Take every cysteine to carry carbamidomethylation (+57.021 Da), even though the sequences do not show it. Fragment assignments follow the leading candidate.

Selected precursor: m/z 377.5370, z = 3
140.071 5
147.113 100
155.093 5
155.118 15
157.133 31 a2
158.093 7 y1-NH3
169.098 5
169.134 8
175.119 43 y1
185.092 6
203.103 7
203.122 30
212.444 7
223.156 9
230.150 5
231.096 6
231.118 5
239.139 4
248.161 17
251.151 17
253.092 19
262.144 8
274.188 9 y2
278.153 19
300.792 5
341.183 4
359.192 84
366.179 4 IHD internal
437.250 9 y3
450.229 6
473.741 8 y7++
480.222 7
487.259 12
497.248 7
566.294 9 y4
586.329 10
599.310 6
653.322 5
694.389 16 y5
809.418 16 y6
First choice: AIHDKEYVR 99%
PTMs: none; Error: +1.0 ppm; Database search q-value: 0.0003; Source protein: Alpha-aminoadipic semialdehyde synthase, mitochondrial (Aass, A2VCW9); Protein's organism: Rattus norvegicus; Precursor neutral mass: 1129.589 Da; Residues whose order the peaks leave open: A1-I2

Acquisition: Sample: Rattus norvegicus. Recorded for this sample: strain: Sprague-Dawley; material: liver; treatment: disulfiram; dose: 100 mg/kg body weight; medium: standard diet; time: 12 weeks. Digested with trypsin. Instrument: Q Exactive (fragmentation by HCD).